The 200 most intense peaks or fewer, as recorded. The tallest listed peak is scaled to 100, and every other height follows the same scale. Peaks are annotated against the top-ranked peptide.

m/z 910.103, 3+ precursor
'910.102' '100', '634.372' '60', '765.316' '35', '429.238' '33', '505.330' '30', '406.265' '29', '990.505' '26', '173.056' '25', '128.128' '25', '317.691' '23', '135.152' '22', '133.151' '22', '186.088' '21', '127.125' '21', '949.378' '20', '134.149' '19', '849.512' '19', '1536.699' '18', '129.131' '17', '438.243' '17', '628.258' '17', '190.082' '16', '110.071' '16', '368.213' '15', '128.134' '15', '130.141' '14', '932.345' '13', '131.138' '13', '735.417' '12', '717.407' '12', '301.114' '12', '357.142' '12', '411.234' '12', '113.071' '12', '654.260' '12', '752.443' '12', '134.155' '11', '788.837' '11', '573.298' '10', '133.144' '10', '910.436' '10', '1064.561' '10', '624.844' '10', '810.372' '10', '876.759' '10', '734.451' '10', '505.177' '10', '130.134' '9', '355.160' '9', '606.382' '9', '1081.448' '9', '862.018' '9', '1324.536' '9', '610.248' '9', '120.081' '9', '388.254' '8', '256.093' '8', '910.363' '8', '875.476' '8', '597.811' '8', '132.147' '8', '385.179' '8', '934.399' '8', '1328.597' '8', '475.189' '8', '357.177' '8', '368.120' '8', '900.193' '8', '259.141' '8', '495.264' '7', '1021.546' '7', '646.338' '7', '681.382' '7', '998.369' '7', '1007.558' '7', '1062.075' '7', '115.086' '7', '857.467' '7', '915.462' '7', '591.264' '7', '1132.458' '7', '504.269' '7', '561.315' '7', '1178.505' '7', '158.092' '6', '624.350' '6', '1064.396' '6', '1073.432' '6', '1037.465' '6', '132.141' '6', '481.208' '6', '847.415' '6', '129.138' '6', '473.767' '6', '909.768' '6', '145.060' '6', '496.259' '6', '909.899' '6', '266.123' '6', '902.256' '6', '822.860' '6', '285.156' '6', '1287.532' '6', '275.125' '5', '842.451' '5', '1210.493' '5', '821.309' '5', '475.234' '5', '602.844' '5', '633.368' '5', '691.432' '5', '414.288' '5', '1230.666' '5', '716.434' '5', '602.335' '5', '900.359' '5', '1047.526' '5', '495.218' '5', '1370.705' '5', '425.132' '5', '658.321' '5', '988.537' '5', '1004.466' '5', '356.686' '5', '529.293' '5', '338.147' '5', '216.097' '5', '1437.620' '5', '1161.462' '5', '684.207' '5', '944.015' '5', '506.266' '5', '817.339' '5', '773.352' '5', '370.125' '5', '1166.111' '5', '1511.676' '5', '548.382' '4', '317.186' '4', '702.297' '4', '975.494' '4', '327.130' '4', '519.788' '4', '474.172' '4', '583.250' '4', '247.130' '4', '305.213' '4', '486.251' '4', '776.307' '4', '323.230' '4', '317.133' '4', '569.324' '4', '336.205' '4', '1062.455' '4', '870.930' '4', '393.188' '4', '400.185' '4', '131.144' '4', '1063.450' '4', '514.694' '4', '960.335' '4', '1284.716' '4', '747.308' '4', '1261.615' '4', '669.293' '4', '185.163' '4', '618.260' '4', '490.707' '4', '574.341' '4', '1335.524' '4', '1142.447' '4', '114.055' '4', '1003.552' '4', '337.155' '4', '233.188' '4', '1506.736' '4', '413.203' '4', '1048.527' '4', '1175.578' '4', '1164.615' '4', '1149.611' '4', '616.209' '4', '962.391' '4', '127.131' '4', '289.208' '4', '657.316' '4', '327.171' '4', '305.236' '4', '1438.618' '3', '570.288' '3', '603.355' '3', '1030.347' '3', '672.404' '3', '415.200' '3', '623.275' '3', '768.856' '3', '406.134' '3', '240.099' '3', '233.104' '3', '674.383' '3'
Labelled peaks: imm H = 110.071 | tag reporter = 127.125 | tag reporter = 127.131 | tag reporter = 128.128 | tag reporter = 128.134 | tag reporter = 129.131 | tag reporter = 129.138 | tag reporter = 130.134 | tag reporter = 130.141 | tag reporter = 131.138 | tag reporter = 131.144 | tag reporter = 132.141 | tag reporter = 132.147 | tag reporter = 133.144 | tag reporter = 133.151 | tag reporter = 134.149 | tag reporter = 134.155 | tag reporter = 135.152 | int. GQV = 285.156 | int. DGQ = 301.114 | intact tag = 305.213 | int. INE = 357.177 | int. HDD = 368.120 | int. DGQV = 400.185 | b1 = 406.265 | b5-NH3^2+ = 438.243 | y8^2+ = 490.707 | b6-H2O^2+ = 495.264 | b6^2+ = 504.269 | int. HHDD = 505.177 | b2 = 505.330 | a3 = 606.382 | y5-H2O = 610.248 | y5 = 628.258 | b3 = 634.372 | b9^2+ = 646.338 | y11-NH3^2+ = 654.260 | b4-H2O = 717.407 | b4 = 735.417 | y6-H2O = 747.308 | y6 = 765.316 | y13^2+ = 768.856 | b5-NH3 = 875.476 | precursor^3+ = 910.102 | precursor^3+ iso1 = 910.436 | y8-H2O = 962.391 | b6-NH3 = 990.505 | b7-NH3 = 1047.526 | b7-NH3 iso1 = 1048.527 | b7 = 1064.561 | y9 = 1081.448 | b8-NH3 = 1175.578 | y10 = 1210.493 | y11 = 1324.536 | y12 = 1437.620 | y12 iso1 = 1438.618 | y13 = 1536.699
First choice: (+304.21)-TVETR(+0.98)DGQVINETSQHHDDLE, good
Modified residues: a TMTpro tag on the N-terminus and citrullination on R5
Molecular formula: C106[13C]7H179N31[15N]2O45
Theoretical neutral mass: 2727.2908 Da
Backbone bonds with an ion: 14 of 20
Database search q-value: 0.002
Species: Homo sapiens
Measured neutral mass: 2727.287 Da
Order taken from the database: R5-D6, S14-Q15, H17-E21

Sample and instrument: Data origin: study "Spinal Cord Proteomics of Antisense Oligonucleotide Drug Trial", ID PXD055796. The sample derives from Homo sapiens. Recorded for this sample: run type: fraction series; material: spinal cord tissue; extract: high-pH reversed-phase peptide fraction; fraction: 23. The sample was digested using trypsin. These are HCD spectra acquired on Orbitrap Astral.